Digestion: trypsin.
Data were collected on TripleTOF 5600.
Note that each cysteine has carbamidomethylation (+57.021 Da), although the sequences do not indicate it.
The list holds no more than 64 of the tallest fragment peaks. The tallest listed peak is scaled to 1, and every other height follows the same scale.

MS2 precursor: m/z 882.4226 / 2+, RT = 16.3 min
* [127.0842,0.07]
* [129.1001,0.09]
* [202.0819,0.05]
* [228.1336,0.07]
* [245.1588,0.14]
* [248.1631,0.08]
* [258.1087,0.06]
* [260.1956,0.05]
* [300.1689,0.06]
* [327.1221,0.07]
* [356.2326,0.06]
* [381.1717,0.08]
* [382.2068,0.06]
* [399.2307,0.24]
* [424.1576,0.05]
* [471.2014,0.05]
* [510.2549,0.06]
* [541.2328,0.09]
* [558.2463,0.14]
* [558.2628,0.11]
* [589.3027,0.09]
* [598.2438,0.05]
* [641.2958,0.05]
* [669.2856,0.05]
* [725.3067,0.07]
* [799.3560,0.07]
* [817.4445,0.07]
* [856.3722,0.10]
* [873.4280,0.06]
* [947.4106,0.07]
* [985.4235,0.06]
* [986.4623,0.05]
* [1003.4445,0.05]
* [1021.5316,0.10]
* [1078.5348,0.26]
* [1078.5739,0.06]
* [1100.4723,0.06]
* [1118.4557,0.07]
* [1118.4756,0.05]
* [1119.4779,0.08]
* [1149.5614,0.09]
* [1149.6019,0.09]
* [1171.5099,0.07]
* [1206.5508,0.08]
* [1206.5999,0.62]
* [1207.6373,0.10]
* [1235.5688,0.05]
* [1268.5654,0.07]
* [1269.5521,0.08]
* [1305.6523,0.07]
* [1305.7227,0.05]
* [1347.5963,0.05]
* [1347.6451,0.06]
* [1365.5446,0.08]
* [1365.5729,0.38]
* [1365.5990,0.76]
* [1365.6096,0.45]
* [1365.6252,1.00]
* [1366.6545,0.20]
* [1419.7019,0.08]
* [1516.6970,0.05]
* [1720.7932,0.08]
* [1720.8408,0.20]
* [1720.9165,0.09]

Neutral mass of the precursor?
Subtract 1.00728 from the m/z and multiply the result by 2: 1762.831 Da.

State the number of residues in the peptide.
A total of 18 residues.

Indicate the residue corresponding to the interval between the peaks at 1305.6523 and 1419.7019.
The difference is 114.0496, which corresponds to asparagine (N), residue mass 114.0429.

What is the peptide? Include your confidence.
DAASNVGAGGFDIVDDIK
Certainty: very high
Other possibilities: none close

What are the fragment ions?
- y2, 260.1956
- y7, 817.4445
- y9, 1021.5316
- y10, 1078.5348
- y11, 1149.5614
- y12, 1206.5999
- y13, 1305.6523
- y14, 1419.7019
- b3, 258.1087
- b6, 558.2463
- b11, 947.4106
- y1-H2O, 129.1001
- b4-H2O, 327.1221
- b6-NH3, 541.2328
- b7-NH3, 598.2438
- b8-NH3, 669.2856
- b9-H2O, 725.3067
- precursor-H2O²⁺, 873.4280
- int(VGA), 228.1336

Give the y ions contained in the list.
y2, y7, y9, y10, y11, y12, y13 and y14.

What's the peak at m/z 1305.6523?
mz=1305.6523; ion=y13; description=the last 13 residues (VGAGGFDIVDDIK), charge 1+

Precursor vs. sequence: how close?
The computed m/z is 882.4260; the error is therefore -3.8 ppm.